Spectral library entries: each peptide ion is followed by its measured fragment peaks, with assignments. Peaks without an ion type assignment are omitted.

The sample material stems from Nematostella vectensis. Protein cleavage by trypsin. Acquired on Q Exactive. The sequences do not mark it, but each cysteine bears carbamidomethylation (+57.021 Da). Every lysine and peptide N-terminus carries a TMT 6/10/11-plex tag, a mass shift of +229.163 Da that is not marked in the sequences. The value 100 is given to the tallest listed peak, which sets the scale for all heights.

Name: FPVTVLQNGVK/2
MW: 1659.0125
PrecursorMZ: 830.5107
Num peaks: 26
120.08 11 immonium F
230.17 100 tag ion
280.16 4 PVT-H2O internal
298.17 4 PVT internal
349.24 29 a1
376.27 35 y1
377.24 49 b1
397.24 4 PVTV internal
475.34 3 y2
532.36 11 y3
573.35 6 b3
646.41 17 y4
674.41 9 b4
757.44 5 y5-NH3
773.47 9 b5
821.99 6 parent-NH3++
870.51 3 y6-NH3
886.55 6 b6
887.54 15 y6
986.60 7 y7
1014.61 4 b7
1087.67 8 y8
1128.65 4 b8
1185.67 3 b9
1266.75 3 b10-H2O
1283.78 32 y10
Confidence in the match: 0.99

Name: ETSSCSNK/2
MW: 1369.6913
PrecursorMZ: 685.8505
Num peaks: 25
230.17 100 tag ion
331.22 20 a1
359.21 39 b1
376.27 19 y1
432.26 4 a2
460.26 14 b2
473.29 2 y2-NH3
490.32 11 y2
519.29 4 a3
547.29 10 b3
577.35 13 y3
606.33 3 a4
616.31 2 b4-H2O
634.32 9 b4
737.38 11 y4
766.36 5 a5
794.35 9 b5
824.41 14 y5
853.39 2 a6
881.38 9 b6
911.44 19 y6
967.43 3 a7
977.41 2 b7-H2O
995.42 10 b7
1012.49 31 y7
Confidence in the match: 0.99

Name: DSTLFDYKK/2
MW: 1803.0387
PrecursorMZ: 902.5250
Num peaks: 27
230.17 73 tag ion
345.20 24 b1
376.27 25 y1
404.23 5 a2
432.23 12 b2
505.28 5 a3
506.31 4 y4++
515.27 3 b3-H2O
533.28 18 b3
579.85 4 y5++
618.36 4 a4
636.39 5 y6++
646.36 16 b4
714.89 8 b8++
733.53 9 y2
765.43 3 a5
793.43 9 b5
893.52 29 parent-H2O++
896.59 100 y3
908.45 50 b6
1011.62 12 y4
1071.51 5 b7
1158.69 19 y5
1271.77 8 y6
1372.82 9 y7
1428.78 8 b8
1459.85 49 y8
Confidence in the match: 0.99

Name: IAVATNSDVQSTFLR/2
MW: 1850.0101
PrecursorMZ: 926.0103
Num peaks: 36
101.07 3 immonium Q
112.09 4 immonium R-NH3
120.08 8 immonium F
158.09 5 y1-NH3
175.12 35 y1
230.17 100 tag ion
261.16 2 FL internal
271.17 6 y2-NH3
288.20 3 y2
315.26 32 a1
343.25 50 b1
386.29 6 a2
414.29 51 b2
418.24 3 y3-NH3
435.27 4 y3
485.36 8 a3
513.36 31 b3
536.32 2 y4
584.39 20 b4
623.35 4 y5
685.44 7 b5
751.41 3 y6
850.47 26 y7
917.00 3 parent-H2O++
983.53 3 b8-H2O
1001.54 17 b8
1052.54 3 y9
1100.62 3 b9
1149.56 3 y10-NH3
1166.58 3 y10
1228.66 3 b10
1267.62 7 y11
1338.66 16 y12
1420.70 2 y13-NH3
1437.72 7 y13
1508.76 15 y14
Confidence in the match: 0.99